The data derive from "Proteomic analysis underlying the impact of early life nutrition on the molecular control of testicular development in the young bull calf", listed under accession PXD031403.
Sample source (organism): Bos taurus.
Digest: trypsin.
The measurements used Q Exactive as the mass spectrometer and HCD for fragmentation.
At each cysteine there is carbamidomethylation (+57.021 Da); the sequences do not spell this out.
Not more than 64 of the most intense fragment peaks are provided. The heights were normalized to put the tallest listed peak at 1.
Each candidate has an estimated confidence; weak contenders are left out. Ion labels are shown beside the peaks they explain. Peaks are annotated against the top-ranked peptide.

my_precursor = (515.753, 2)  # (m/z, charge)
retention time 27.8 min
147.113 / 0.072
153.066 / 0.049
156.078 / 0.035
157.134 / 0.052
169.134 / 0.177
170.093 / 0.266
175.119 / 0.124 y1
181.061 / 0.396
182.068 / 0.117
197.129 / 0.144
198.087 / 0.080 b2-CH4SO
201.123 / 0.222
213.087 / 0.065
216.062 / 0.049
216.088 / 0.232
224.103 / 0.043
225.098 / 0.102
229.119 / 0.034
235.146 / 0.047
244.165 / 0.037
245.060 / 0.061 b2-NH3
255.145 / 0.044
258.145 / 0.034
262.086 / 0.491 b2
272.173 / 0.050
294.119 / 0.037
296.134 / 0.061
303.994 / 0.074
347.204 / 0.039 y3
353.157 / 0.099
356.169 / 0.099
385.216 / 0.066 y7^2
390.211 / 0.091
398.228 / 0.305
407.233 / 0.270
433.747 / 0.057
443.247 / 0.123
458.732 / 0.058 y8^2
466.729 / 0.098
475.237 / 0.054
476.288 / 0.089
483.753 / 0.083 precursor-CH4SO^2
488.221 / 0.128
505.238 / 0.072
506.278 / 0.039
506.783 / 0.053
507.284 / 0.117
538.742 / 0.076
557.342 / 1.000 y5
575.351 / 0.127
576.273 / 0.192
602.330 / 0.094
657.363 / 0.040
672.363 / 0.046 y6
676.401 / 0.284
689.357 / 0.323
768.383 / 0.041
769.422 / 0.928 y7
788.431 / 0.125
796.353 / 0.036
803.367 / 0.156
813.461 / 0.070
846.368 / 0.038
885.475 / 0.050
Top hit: NM(+15.99)PDPITAR
Certainty: almost certain, 99%
Other candidates: none in contention
Share of listed intensity explained: 34%; Bonds covered: 6 of 8; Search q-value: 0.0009; Organism: Bos taurus; Residues the ladder does not order: P5-I6, T7-A8